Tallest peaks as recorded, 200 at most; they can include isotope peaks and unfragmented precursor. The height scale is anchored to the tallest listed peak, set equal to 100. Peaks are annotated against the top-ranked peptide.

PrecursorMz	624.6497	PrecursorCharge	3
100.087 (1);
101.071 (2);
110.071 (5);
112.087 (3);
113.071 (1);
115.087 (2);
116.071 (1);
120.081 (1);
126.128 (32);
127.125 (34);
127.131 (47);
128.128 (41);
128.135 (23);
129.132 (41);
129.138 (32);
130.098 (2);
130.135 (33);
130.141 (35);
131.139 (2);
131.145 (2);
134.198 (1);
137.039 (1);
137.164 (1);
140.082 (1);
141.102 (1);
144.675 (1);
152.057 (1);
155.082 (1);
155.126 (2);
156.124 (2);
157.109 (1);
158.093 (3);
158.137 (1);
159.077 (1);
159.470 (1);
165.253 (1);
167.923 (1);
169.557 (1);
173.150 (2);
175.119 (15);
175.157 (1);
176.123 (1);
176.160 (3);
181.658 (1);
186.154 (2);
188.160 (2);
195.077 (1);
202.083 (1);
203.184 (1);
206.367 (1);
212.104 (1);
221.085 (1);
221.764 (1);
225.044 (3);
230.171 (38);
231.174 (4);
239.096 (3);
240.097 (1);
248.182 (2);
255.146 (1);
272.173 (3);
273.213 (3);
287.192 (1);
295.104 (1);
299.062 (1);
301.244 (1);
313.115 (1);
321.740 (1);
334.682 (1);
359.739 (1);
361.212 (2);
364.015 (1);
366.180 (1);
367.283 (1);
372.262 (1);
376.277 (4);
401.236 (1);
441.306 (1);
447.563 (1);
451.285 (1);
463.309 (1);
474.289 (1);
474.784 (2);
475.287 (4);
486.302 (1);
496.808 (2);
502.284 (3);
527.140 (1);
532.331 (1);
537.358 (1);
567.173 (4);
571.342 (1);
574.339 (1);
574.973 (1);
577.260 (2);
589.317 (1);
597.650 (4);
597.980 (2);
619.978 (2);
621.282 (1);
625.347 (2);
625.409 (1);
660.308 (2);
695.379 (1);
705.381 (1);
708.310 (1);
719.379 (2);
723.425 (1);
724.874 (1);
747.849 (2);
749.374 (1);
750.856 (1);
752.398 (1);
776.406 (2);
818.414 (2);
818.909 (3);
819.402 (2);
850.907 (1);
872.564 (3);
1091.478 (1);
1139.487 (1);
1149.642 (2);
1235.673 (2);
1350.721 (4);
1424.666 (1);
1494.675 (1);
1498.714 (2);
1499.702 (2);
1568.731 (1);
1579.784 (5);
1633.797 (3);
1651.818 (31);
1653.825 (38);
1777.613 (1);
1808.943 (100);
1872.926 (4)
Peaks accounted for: 112.087 (imm(R-NH3)) | 126.128 (reporter ion) | 127.125 (reporter ion) | 127.131 (reporter ion) | 128.128 (reporter ion) | 128.135 (reporter ion) | 129.132 (reporter ion) | 129.138 (reporter ion) | 130.135 (reporter ion) | 130.141 (reporter ion) | 131.139 (reporter ion) | 131.145 (reporter ion) | 157.109 (y1-H2O+) | 158.093 (y1-NH3+) | 175.119 (y1+) | 176.123 (y1+ 13C) | 230.171 (intact tag) | 231.174 (intact tag 13C) | 359.739 (b2++) | 361.212 (b1+) | 474.784 (b4++) | 660.308 (y6-CH4SO+) | 1235.673 (b7+)
Hits: {"(tmt)-MK(tmt)TEAESNSNM(ox)R": "90%"}
Mods: a TMT 6/10/11-plex tag on the N-terminus, a TMT 6/10/11-plex tag on K2 and oxidation on M11
Explained intensity: 54%
Bond coverage: 5 of 11
Residues whose order the peaks leave open: T3-E4, A5-S7, N8-M11

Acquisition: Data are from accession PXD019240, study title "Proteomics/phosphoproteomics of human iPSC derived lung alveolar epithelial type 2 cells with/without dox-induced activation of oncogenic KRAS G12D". Derived from Homo sapiens. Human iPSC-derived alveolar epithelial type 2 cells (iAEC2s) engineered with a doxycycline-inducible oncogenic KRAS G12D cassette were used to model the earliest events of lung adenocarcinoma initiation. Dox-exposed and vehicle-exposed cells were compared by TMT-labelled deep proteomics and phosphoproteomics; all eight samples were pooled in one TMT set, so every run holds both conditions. The protease here was trypsin. Spectra from Q Exactive HF-X. Charge deconvolution was applied to those fragments whose charge was readable.